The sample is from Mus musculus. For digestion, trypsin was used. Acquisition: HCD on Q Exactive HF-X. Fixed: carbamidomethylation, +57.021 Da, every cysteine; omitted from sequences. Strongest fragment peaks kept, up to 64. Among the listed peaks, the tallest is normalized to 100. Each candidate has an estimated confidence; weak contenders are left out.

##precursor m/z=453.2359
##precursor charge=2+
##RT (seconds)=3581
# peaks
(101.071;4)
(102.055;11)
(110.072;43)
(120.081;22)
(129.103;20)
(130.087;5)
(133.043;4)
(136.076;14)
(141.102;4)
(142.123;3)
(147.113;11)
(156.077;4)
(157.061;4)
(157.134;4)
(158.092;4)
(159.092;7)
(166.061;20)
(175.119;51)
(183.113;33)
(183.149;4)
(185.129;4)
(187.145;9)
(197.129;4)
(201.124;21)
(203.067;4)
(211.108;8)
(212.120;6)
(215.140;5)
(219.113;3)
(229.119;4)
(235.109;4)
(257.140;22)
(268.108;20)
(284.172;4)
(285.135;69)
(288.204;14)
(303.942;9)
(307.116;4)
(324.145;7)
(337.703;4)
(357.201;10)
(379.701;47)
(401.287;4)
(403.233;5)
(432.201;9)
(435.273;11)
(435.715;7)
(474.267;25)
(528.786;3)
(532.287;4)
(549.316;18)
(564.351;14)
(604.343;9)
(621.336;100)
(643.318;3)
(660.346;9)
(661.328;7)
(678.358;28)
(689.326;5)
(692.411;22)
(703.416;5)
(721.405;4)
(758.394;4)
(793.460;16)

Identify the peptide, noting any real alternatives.
1. FHFAIDR (firm)

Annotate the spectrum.
175.12 -> y1 | 403.23 -> y3 | 474.27 -> y4 | 621.34 -> y5 | 758.39 -> y6 | 379.70 -> y6²⁺ | 285.14 -> b2 | 432.20 -> b3 | 158.09 -> y1-NH3 | 257.14 -> a2 | 157.13 -> int AI-CO | 185.13 -> int AI | 201.12 -> int ID-CO | 219.11 -> int FA | 229.12 -> int ID | 110.07 -> imm H | 120.08 -> imm F